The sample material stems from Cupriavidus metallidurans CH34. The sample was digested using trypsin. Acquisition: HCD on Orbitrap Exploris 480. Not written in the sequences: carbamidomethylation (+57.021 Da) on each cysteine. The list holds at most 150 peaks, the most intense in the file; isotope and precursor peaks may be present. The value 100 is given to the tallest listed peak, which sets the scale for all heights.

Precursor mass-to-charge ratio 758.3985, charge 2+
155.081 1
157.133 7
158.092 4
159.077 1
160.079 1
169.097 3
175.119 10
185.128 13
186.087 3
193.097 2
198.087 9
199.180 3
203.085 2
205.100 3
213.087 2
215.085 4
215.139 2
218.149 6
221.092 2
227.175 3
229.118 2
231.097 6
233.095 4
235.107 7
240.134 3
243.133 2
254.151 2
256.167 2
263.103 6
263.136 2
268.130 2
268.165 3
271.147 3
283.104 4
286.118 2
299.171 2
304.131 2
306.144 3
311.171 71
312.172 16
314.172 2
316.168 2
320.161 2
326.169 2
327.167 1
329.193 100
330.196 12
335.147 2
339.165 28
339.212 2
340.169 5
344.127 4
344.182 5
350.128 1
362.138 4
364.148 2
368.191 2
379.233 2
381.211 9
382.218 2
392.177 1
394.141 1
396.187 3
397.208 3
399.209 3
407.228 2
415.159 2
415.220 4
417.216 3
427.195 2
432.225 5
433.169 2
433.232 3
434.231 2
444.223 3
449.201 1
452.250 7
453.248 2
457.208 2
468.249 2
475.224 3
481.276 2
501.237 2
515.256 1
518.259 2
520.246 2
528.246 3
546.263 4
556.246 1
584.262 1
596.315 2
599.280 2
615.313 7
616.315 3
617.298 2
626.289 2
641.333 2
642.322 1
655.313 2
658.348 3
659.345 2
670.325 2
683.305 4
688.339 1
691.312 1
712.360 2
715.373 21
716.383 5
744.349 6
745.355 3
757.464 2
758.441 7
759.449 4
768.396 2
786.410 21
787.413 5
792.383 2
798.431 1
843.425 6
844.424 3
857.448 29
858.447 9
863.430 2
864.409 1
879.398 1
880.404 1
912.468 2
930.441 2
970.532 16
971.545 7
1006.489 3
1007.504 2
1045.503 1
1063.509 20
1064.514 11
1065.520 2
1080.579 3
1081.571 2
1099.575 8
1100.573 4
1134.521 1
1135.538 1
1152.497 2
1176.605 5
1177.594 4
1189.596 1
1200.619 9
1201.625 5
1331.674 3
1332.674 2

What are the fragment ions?
ion	m/z
PG internal	155.081
a2	157.133
y1-NH3	158.092
GT internal	159.077
y1	175.119
b2	185.128
AM internal	203.085
MT-CO internal	205.100
DP internal	213.087
MT-H2O internal	215.085
TL internal	215.139
LD internal	229.118
TE internal	231.097
MT internal	233.095
EL internal	243.133
LAA internal	256.167
AMT internal	304.131
ELA internal	314.172
b3	316.168
LDP internal	326.169
y3	329.193
y3 isotope	330.196
MTE-H2O internal	344.127
TEL internal	344.182
MTE internal	362.138
b4-H2O	399.209
TELA internal	415.220
b4	417.216
y4-NH3	427.195
y4	444.223
MTEL internal	475.224
b5-H2O	528.246
b5	546.263
b6-H2O	641.333
y6	658.348
y6 isotope	659.345
y7	715.373
y7 isotope	716.383
y8-H2O	768.396
y8	786.410
y8 isotope	787.413
y9	857.448
y9 isotope	858.447
y10	970.532
y11	1099.575
y11 isotope	1100.573
y12	1200.619
y12 isotope	1201.625
y13	1331.674
y13 isotope	1332.674

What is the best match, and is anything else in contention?
LAMTELAAGTLDPGR
Confidence: confident, 99%